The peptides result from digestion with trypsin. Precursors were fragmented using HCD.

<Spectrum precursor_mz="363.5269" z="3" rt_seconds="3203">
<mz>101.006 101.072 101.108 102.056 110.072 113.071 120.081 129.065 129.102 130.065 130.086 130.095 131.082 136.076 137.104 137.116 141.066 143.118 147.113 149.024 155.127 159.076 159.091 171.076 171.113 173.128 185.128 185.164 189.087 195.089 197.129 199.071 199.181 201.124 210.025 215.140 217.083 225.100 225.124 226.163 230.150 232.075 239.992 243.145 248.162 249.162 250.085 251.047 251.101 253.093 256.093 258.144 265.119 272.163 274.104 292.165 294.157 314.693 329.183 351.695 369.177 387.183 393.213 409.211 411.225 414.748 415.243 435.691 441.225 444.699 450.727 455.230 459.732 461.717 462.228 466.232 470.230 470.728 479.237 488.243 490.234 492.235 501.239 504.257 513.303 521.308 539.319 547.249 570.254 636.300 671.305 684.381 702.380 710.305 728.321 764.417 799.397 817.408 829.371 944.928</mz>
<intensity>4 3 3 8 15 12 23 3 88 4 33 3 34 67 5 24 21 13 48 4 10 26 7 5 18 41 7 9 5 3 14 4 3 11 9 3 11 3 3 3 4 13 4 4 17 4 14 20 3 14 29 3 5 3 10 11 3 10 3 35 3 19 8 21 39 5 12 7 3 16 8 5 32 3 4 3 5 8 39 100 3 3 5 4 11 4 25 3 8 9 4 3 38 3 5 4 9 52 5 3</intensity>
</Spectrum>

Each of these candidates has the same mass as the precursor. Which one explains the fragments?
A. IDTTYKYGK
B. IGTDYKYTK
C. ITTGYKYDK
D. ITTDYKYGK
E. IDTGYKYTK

Option B. Count of matched b and y ions: 2 for A, 13 for B, 3 for C, 3 for D and 8 for E.

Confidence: secure, 99%
Peak assignments:
m/z 101.108: Imm-K
m/z 129.102: y1-18
m/z 130.086: y1-17
m/z 131.082: GT-28 internal
m/z 136.076: Imm-Y
m/z 141.066: GT-18 internal
m/z 143.118: a2
m/z 147.113: y1
m/z 159.076: GT internal
m/z 171.113: b2
m/z 189.087: TD-28 internal
m/z 199.071: TD-18 internal
m/z 217.083: TD internal
m/z 230.150: y2-18
m/z 248.162: y2
m/z 256.093: GTD-18 internal
m/z 265.119: YT internal
m/z 272.163: b3
m/z 274.104: GTD internal
m/z 292.165: YK internal
m/z 351.695: y5^2+
m/z 369.177: b4-18
m/z 387.183: b4
m/z 393.213: y3-18
m/z 409.211: y6^2+
m/z 411.225: y3
m/z 450.727: y7-18^2+
m/z 455.230: YKY internal
m/z 459.732: y7^2+
m/z 479.237: y8-18^2+
m/z 488.243: y8^2+
m/z 521.308: y4-18
m/z 539.319: y4
m/z 570.254: DYKY internal
m/z 702.380: y5
m/z 799.397: y6-18
m/z 817.408: y6